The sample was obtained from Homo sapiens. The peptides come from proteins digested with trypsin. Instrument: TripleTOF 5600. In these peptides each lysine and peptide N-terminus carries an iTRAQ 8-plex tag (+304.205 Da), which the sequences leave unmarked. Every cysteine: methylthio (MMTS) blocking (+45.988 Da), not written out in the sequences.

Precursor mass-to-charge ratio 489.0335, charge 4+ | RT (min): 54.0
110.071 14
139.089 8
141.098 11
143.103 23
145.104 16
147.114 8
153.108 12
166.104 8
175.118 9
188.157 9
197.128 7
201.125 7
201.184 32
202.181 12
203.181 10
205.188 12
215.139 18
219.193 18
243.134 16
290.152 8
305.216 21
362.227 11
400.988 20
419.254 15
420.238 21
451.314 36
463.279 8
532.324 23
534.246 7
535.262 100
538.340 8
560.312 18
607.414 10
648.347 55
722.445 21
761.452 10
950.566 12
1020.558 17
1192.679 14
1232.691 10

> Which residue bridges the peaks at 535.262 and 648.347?
The observed gap, 113.085, agrees with the residue mass of leucine or isoleucine (L/I), 113.084.

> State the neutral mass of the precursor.
With 1.00728 as the proton mass, (m/z − 1.00728) × 4 = 1952.105 Da.

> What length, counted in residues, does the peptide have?
The peptide has 11 residues.

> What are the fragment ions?
ion	m/z
y1 +K	451.314
y2 +R	607.414
y3 +D	722.445
y5 +LD	950.566
y6²⁺ +I	532.324
y7 +E	1192.679
b1 +D	420.238
b2 +D	535.262
b3 +I	648.347
LE-CO internal	215.139
LE internal	243.134

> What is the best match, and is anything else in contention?
DDILEILDDRK (0.99)

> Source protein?
Epidermal growth factor receptor kinase substrate 8 (EPS8, Q12929), residues 555 to 565.

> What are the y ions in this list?
y1, y2, y3, y5, y6 and y7.

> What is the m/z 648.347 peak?
m/z 648.347, ion b3, the first 3 residues (DDI), charge 1+.